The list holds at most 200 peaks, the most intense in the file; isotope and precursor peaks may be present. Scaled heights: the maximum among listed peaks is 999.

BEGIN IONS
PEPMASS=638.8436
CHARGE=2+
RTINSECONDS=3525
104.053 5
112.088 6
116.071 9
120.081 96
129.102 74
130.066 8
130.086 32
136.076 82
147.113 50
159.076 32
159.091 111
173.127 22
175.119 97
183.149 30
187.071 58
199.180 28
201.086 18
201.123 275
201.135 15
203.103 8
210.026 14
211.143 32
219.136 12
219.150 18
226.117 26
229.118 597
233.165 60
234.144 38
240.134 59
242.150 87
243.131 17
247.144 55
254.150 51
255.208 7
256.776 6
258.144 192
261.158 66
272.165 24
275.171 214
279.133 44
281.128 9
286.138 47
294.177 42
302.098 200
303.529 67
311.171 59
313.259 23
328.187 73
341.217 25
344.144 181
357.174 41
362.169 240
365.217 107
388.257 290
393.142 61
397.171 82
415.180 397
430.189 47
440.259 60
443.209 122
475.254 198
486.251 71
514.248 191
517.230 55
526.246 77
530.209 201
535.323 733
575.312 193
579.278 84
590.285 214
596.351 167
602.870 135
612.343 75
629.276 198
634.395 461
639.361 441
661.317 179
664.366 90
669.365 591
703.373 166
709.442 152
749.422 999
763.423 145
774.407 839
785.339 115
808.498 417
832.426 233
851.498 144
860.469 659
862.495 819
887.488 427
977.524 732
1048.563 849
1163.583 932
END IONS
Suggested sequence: IDADLDVFIQK [99%]
Modifications: none
Theoretical neutral mass: 1275.6711 Da
Precursor mass error: +1.2 ppm
Explained intensity: 54%
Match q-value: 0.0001
From protein: Oxygen-evolving enhancer protein 3, chloroplastic (PSBQ, P12852)
Organism: Chlamydomonas reinhardtii
Observed mass: 1275.673 Da
Residues whose order the peaks leave open: none
Peak assignments: 120.081 -> F immonium, 129.102 -> y1-H2O+, 130.086 -> y1-NH3+, 147.113 -> y1+, 159.076 -> internal DA-CO, 187.071 -> internal DA, 201.123 -> a2+, 219.150 -> internal VF-CO, 229.118 -> b2+, 233.165 -> internal FI-CO, 242.150 -> internal IQ, 247.144 -> internal VF, 258.144 -> y2-NH3+, 261.158 -> internal FI, 272.165 -> a3+, 275.171 -> y2+, 302.098 -> internal DAD, 328.187 -> internal LDV, 344.144 -> internal DLD, 362.169 -> internal DVF, 388.257 -> y3+, 397.171 -> b4-H2O+, 415.180 -> b4+, 475.254 -> internal LDVF, 535.323 -> y4+, 634.395 -> y5+, 749.422 -> y6+, 862.495 -> y7+, 977.524 -> y8+, 1048.563 -> y9+, 1163.583 -> y10+

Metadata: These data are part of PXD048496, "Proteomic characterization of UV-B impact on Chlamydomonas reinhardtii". Sample from Chlamydomonas reinhardtii. Conditions of this sample: material: cells, membrane-enriched pellet; treatment: control (UV-B blocked); time: 16 h; medium: High Salt Medium. Digestion was done with trypsin. Instrument for these spectra: Q Exactive HF.